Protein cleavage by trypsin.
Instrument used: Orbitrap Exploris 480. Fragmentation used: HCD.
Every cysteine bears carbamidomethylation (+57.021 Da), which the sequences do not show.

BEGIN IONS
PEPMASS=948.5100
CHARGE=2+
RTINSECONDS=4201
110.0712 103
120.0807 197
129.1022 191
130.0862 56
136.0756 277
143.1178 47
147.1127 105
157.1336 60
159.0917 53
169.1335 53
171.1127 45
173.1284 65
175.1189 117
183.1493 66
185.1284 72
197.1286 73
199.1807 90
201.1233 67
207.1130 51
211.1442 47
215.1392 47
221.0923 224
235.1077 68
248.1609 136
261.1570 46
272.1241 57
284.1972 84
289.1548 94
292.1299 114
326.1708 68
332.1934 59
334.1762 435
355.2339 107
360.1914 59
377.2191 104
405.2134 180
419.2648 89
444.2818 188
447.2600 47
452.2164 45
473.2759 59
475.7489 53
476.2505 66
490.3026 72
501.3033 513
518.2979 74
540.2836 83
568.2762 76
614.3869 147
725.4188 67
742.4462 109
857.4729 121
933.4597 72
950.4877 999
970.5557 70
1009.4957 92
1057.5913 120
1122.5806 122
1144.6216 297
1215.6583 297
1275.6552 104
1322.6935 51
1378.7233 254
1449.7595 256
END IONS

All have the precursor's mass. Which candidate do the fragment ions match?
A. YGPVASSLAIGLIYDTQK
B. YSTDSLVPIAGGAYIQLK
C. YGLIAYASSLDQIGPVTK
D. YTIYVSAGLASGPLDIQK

C, i.e. YGLIAYASSLDQIGPVTK.

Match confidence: 99%
Assignments:
y1-H2O	129.1022
y1-NH3	130.0862
immonium Y	136.0756
internal-GL-CO	143.1178
y1	147.1127
internal-IA-CO	157.1336
internal-PV-CO	169.1335
internal-GL	171.1127
internal-SL-CO	173.1284
internal-IA	185.1284
internal-PV	197.1286
internal-SL	201.1233
internal-AY-CO	207.1130
b2	221.0923
internal-AY	235.1077
y2	248.1609
internal-GLI	284.1972
b3	334.1762
internal-GLIA	355.2339
a4	419.2648
y4	444.2818
b4	447.2600
a5	490.3026
y5	501.3033
b5	518.2979
y6	614.3869
y7-NH3	725.4188
y7	742.4462
y8	857.4729
y9	970.5557
y10	1057.5913
y11	1144.6216
y12	1215.6583
y13	1378.7233
y14	1449.7595